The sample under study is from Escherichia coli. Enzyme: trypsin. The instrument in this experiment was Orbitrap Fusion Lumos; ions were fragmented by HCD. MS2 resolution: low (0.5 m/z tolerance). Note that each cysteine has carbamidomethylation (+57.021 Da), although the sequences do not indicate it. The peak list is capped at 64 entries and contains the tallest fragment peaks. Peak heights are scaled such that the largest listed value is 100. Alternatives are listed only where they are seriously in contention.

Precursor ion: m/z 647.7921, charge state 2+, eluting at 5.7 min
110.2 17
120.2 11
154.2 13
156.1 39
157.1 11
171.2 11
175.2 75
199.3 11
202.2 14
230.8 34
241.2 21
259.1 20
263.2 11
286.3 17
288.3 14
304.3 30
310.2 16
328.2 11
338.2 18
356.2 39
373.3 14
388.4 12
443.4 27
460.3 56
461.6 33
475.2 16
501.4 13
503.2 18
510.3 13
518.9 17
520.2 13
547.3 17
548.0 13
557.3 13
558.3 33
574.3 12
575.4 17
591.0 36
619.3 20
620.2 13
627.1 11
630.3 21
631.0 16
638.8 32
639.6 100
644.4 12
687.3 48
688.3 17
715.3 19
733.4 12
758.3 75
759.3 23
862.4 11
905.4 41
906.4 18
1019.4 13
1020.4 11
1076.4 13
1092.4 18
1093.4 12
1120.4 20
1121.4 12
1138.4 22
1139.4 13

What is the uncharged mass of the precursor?
The value is 1293.570 Da, the product of (m/z − 1.00728) and 2.

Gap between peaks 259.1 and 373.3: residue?
Observed difference: 114.2. Matching residue: asparagine (N). Residue mass: 114.0.

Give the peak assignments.
mz,ion
120.2,imm F
175.2,y1
202.2,b3
241.2,b4-H2O
259.1,b4
286.3,y2-H2O
304.3,y2
356.2,b5-NH3
373.3,b5
388.4,y6 2+
443.4,y3-NH3
460.3,y3
461.6,y7 2+
503.2,b6-NH3
518.9,y8 2+
520.2,b6
547.3,y9 2+
557.3,y4-H2O
574.3,b7-NH3
575.4,y4
591.0,y10 2+
619.3,y11 2+
638.8,precursor-H2O 2+
1120.4,b11
1121.4,b11 13C

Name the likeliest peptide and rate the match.
GGSGNFAEDRER
P(correct): 99%
Competing matches: nothing close

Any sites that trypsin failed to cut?
The peptide has 1, after R10.

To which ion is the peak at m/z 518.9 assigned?
The identity of the m/z 518.9 peak is y8 2+: the last 8 residues (NFAEDRER), charge 2+.